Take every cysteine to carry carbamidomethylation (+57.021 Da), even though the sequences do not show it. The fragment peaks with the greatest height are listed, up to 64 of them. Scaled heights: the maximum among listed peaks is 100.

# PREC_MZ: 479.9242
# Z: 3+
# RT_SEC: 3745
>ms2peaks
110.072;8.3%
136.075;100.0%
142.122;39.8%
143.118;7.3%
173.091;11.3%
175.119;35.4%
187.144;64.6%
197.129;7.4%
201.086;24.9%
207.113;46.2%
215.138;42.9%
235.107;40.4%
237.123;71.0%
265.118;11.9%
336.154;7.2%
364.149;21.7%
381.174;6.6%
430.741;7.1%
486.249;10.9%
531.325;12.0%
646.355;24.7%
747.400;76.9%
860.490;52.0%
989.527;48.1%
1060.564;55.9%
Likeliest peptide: ITYAELTDEVKR - confident
Mods: none
Elemental formula: C63H104N16O22
Calculated mass: 1436.7511 Da
Precursor mass error: -0.2 ppm
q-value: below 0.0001
Measured neutral mass: 1436.751 Da
Interpreted peaks: 136.075: Imm-Y; 747.400: y6; 237.123: internal TY-28; 187.144: a2; 1060.564: y9; 860.490: y7; 989.527: y8; 207.113: internal YA-28; 215.138: b2; 235.107: internal YA; 175.119: y1; 201.086: internal AE; 646.355: y5; 364.149: internal YAE; 531.325: y4; 265.118: internal TY; 173.091: internal AE-28; 197.129: b2-18; 336.154: internal TYA; 430.741: y7^2+

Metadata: Sample source (organism): Microbacterium sp. Sample conditions: strain: Viu2A. Peptides were generated by digestion with trypsin. Instrument: Q Exactive HF.